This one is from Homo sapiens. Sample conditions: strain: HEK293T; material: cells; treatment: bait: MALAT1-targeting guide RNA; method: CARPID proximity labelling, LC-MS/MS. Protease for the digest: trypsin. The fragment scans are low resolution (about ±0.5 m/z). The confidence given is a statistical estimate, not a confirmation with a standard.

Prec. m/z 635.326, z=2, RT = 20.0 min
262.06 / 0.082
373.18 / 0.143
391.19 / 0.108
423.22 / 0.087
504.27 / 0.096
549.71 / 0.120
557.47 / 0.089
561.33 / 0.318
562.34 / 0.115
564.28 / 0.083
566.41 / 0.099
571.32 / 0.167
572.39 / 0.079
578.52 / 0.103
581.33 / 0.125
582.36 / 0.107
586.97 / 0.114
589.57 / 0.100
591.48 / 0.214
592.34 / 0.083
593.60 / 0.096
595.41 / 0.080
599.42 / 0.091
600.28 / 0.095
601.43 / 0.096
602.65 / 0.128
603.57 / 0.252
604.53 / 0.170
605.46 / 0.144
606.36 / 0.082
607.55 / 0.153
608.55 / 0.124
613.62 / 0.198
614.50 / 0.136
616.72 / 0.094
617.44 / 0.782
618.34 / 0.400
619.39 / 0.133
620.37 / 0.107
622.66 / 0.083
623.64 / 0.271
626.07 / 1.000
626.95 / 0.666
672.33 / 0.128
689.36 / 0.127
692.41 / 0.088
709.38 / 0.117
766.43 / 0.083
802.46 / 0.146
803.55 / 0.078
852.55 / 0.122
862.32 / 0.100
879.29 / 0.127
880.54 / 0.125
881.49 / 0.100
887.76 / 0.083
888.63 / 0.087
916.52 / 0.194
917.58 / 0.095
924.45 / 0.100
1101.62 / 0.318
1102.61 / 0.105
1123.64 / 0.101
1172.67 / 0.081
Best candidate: PAGQNLQGIEDK [almost certain]
Modified residues: none
Monoisotopic mass: 1268.6361 Da
Share of listed intensity explained: 37%
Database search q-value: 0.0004
Source protein: PH-interacting protein (PHIP, Q8WWQ0)
Location: 410-421
Peak annotations: 262.06 = y(2); 373.18 = y(3)-H2O; 391.19 = y(3); 504.27 = y(4); 561.33 = y(5); 562.34 = y(5) 13C; 564.28 = b(6)-NH3; 581.33 = b(6); 586.97 = y(11)^2; 626.07 = precursor-H2O^2; 672.33 = y(6)-NH3; 689.36 = y(6); 692.41 = b(7)-NH3; 709.38 = b(7); 766.43 = b(8); 802.46 = y(7); 803.55 = y(7) 13C; 916.52 = y(8); 917.58 = y(8) 13C; 1101.62 = y(10); 1102.61 = y(10) 13C; 1123.64 = b(11); 1172.67 = y(11)